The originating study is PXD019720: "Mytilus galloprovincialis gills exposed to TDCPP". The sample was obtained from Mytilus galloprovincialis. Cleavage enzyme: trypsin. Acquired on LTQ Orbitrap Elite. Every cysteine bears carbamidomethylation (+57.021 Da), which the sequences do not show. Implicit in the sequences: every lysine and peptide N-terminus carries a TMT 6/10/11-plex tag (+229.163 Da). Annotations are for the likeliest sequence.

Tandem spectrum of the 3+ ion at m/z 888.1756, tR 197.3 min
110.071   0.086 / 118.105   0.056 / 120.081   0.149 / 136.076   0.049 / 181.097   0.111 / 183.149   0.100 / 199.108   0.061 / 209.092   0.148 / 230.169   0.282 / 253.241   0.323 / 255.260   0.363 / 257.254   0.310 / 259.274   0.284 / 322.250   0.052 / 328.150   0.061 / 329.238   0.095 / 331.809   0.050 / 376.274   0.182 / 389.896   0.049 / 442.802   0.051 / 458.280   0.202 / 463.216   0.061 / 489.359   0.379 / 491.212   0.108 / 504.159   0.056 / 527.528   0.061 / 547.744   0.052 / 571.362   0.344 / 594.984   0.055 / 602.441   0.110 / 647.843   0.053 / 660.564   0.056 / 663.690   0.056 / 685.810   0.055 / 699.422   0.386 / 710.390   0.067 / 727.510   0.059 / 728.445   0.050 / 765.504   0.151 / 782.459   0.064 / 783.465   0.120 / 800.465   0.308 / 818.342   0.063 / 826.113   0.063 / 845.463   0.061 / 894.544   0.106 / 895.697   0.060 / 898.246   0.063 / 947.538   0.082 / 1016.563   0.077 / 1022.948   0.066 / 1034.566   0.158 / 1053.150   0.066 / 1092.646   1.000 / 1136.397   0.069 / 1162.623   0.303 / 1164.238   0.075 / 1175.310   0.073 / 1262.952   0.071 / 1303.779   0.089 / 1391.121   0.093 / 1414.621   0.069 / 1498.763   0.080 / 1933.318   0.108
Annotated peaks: 376.27 is y1, 489.36 is y2, 602.44 is y3, 765.50 is y4, 894.54 is y5, 1092.65 is y7, 329.24 is b1, 458.28 is b2, 571.36 is b3, 699.42 is b4, 800.47 is b5, 947.54 is b6, 1034.57 is b7, 1162.62 is b8, 782.46 is b5-H2O, 1016.56 is b7-H2O, 181.10 is int(PT-H2O), 199.11 is int(PT), 328.15 is int(PTE), 491.21 is int(PTEY), 120.08 is imm(F), 136.08 is imm(Y), 230.17 is whole tag
Plausible peptides: {"VELQTFSQPTPIPTEYILK": 0.99}
Mods: only the fixed ones; Formula: C119[13C]8H202N24[15N]2O35; Calculated monoisotopic mass: 2661.5035 Da; Bonds covered: 14 of 18; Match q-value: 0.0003